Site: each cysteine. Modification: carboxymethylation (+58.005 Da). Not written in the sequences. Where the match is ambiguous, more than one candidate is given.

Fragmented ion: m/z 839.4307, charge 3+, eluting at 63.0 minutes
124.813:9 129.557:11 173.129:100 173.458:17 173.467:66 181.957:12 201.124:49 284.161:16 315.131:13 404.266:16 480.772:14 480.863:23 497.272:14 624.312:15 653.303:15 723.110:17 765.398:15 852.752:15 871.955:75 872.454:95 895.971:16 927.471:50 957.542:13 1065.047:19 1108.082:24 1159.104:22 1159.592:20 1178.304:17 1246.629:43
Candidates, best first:
#1 TVTSGSIQPVTQAPQAGQM[+15.9949]VDTKR: fairly high
Formula: C104H178N32O38S
Theoretical neutral mass: 2515.2701 Da
Error: +0.1 ppm
Bonds covered: 6 of 23
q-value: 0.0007
Species: Homo sapiens
Stretches of unproven order: T1-V2, S4-Q8, P9-A13, P14-Q18, M19-D21, T22-R24
Fragment assignments: 173.129 = a2 | 201.124 = b2 | 284.161 = b3-H2O | 404.266 = y3 | 765.398 = y6 | 871.955 = y16++ | 872.454 = y16++ isotope | 927.471 = y17-NH3++ | 1108.082 = y21++ | 1246.629 = y11

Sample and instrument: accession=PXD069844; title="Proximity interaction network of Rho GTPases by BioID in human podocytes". Biological source: Homo sapiens. Sample conditions: material: immortalized podocytes, streptavidin pulldown; treatment: BioID bait Cdc42; genotype: wild type. Proteolysis: trypsin. Spectra were acquired on Orbitrap Fusion.